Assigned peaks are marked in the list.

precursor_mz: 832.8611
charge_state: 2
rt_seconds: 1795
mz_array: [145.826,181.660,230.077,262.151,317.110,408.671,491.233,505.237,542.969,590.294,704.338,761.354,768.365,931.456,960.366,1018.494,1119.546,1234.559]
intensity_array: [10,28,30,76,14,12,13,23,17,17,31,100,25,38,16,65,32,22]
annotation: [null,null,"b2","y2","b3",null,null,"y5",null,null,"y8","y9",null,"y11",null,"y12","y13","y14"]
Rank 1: NDSNDTSVAGGAAGADSR, 0.99
Theoretical neutral mass: 1663.7034 Da; Precursor mass error: +2.6 ppm; Explained intensity: 76%; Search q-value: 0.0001; Protein match: LexA repressor (lexA, P9WHR7); Protein positions: 2-19; Neutral mass: 1663.708 Da

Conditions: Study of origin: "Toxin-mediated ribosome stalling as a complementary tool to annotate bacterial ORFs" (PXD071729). Species sampled: Mycobacterium tuberculosis H37Rv. The proteins underwent trypsin digestion. These spectra were measured on Orbitrap Eclipse.